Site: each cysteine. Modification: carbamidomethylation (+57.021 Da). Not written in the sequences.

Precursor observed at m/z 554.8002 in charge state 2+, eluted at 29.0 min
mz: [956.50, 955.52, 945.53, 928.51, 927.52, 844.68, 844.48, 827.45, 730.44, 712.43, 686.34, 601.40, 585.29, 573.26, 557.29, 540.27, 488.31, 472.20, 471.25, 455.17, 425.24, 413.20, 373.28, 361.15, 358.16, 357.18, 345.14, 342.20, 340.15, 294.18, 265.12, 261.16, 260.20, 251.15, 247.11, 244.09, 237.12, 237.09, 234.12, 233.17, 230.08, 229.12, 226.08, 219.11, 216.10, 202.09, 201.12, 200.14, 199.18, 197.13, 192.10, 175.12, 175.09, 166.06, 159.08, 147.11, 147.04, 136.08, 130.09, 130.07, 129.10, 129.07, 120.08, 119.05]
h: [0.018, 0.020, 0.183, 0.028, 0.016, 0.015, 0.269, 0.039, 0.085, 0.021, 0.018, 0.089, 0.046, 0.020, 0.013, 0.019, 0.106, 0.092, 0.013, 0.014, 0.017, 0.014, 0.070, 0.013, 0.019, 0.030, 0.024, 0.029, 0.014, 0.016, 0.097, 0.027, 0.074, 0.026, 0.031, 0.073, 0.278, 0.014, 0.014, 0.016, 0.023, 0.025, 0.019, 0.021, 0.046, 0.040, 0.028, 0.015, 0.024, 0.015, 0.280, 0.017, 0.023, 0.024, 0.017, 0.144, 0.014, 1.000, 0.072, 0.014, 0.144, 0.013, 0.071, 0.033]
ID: YTNEIDLLK, high
PTMs: none | Formula: C50H81N11O17 | Calculated mass: 1107.5812 Da | Cleavages seen: 8 of 8 | Measured neutral mass: 1107.586 Da | Stretches of unproven order: none
Peak assignments: 136.08: Y immonium, 237.12: a2, 844.48: y7, 945.53: y8, 147.11: y1, 129.10: y1-H2O, 488.31: y4, 265.12: b2, 472.20: int NEID, 601.40: y5, 730.44: y6, 260.20: y2, 244.09: int NE, 130.09: y1-NH3, 373.28: y3, 216.10: int TN, 827.45: y7-NH3, 247.11: b2-H2O, 357.18: int NEI, 342.20: int IDL, 201.12: int ID-CO, 928.51: y8-NH3, 229.12: int ID, 345.14: int TNE, 712.43: y6-H2O, 226.08: int NE-H2O, 358.16: int EID, 927.52: y8-H2O, 340.15: int EID-H2O, 471.25: int EIDL, 361.15: b3-H2O

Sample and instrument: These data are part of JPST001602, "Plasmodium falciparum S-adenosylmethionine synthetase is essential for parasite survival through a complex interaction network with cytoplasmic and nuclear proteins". Recorded for this sample: organism: Plasmodium falciparum; strain: NF54; extract: streptavidin pull-down of biotinylated proteins; method: nanoLC-MS/MS Orbitrap Exploris 480 DDA positive mode. Proteolytic enzyme: trypsin. The technique used to fragment the peptides was HCD.